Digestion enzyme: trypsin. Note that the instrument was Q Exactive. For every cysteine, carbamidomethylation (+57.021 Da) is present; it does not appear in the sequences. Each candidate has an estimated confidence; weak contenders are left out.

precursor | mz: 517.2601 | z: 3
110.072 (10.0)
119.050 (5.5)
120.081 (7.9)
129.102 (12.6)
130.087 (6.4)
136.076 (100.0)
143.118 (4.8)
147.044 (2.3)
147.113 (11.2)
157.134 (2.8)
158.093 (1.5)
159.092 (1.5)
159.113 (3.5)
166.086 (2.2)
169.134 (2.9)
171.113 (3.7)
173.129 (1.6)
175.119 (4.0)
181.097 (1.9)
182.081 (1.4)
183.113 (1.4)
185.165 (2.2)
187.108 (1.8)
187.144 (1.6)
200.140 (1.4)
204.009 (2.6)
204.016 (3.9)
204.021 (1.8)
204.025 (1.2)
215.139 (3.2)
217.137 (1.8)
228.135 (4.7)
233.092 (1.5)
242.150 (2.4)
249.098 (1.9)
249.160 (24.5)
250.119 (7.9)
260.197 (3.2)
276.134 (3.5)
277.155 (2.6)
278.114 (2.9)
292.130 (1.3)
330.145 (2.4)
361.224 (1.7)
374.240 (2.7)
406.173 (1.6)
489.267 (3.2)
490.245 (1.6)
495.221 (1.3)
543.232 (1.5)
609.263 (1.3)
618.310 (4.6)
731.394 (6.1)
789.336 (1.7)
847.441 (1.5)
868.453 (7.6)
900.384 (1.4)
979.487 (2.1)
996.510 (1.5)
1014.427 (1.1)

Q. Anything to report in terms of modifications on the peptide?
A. Nope.

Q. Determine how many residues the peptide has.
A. It contains 12 residues.

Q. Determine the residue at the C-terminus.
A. K, that is, lysine.

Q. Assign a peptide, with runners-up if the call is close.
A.
- YLNYQHLEDNLK: 0.99

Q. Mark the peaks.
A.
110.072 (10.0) imm(H)
119.050 (5.5) ?
120.081 (7.9) ?
129.102 (12.6) y1-H2O
130.087 (6.4) y1-NH3
136.076 (100.0) imm(Y)
143.118 (4.8) ?
147.044 (2.3) ?
147.113 (11.2) y1
157.134 (2.8) ?
158.093 (1.5) ?
159.092 (1.5) ?
159.113 (3.5) ?
166.086 (2.2) ?
169.134 (2.9) ?
171.113 (3.7) ?
173.129 (1.6) ?
175.119 (4.0) ?
181.097 (1.9) ?
182.081 (1.4) ?
183.113 (1.4) ?
185.165 (2.2) ?
187.108 (1.8) ?
187.144 (1.6) ?
200.140 (1.4) int. LN-CO
204.009 (2.6) ?
204.016 (3.9) ?
204.021 (1.8) ?
204.025 (1.2) ?
215.139 (3.2) ?
217.137 (1.8) ?
228.135 (4.7) int. LN
233.092 (1.5) ?
242.150 (2.4) ?
249.098 (1.9) ?
249.160 (24.5) a2
250.119 (7.9) int. NY-CO
260.197 (3.2) y2
276.134 (3.5) ?
277.155 (2.6) b2
278.114 (2.9) int. NY
292.130 (1.3) int. YQ
330.145 (2.4) ?
361.224 (1.7) ?
374.240 (2.7) y3
406.173 (1.6) int. NYQ
489.267 (3.2) y4
490.245 (1.6) y8-NH3²⁺
495.221 (1.3) int. HLED
543.232 (1.5) int. NYQH
609.263 (1.3) ?
618.310 (4.6) y5
731.394 (6.1) y6
789.336 (1.7) ?
847.441 (1.5) ?
868.453 (7.6) y7
900.384 (1.4) ?
979.487 (2.1) y8-NH3
996.510 (1.5) y8
1014.427 (1.1) ?

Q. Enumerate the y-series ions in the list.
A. y1, y2, y3, y4, y5, y6, y7 and y8.